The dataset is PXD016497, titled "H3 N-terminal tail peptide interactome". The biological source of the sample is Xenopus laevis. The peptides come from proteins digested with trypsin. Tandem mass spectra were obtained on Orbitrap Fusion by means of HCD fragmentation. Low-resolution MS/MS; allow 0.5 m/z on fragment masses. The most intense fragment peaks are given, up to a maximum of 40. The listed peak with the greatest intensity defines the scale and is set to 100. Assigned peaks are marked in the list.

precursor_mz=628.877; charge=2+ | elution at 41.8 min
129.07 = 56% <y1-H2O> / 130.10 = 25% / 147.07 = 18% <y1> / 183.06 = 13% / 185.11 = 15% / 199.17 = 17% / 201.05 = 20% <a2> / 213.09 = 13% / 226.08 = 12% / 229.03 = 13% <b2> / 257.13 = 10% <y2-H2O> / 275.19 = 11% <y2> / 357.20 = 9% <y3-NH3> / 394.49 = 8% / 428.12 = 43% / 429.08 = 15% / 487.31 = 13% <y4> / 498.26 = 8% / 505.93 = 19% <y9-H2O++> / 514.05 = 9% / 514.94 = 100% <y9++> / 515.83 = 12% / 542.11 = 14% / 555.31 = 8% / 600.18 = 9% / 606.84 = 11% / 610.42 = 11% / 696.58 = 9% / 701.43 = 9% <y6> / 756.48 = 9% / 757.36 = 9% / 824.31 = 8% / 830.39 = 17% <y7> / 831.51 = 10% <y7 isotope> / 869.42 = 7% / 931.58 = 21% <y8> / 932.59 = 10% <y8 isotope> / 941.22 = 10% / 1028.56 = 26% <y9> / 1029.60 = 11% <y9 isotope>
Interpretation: IDPTETILVKK
Match confidence: very high
Modified residues: none; Monoisotopic mass: 1255.7388 Da; Cleavages seen: 7 of 10; Order not shown by the fragments: I1-D2, T6-I7, L8-V9